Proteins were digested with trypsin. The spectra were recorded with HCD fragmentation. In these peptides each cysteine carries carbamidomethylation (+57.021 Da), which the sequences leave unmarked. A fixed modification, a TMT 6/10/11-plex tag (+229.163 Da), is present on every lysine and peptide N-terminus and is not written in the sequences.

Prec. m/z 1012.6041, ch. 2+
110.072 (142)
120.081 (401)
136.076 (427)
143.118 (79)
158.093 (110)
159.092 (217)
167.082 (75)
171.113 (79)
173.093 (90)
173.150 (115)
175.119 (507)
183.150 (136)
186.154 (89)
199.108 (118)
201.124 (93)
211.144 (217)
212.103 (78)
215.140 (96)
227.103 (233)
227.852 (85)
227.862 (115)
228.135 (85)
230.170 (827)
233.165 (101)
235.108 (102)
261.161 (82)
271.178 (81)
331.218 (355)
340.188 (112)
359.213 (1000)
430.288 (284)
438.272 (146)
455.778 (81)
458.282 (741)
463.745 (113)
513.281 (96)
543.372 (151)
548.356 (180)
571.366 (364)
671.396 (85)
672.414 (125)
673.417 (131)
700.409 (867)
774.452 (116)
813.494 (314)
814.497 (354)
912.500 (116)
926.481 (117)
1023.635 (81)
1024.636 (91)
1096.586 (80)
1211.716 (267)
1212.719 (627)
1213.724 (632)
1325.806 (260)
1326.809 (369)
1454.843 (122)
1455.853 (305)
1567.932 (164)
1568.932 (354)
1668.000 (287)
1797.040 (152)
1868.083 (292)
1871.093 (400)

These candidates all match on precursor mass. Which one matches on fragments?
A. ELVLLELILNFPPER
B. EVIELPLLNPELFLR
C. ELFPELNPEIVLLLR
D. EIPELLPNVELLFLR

Pick B, EVIELPLLNPELFLR.

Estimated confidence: firm, 99%
Peak annotations: b1 = 359.21; b4 = 700.41; intact tag = 230.17; b2 = 458.28; y1 = 175.12; imm F = 120.08; b3 = 571.37; a1 = 331.22; b5 = 813.49; a2 = 430.29; y10 = 1211.72; y4 = 548.36; a3 = 543.37; internal PLLN = 438.27; a4 = 672.41; y6 = 774.45; internal ELP = 340.19; y1-NH3 = 158.09; b7 13C = 1024.64; b7 = 1023.64; y2-NH3 = 271.18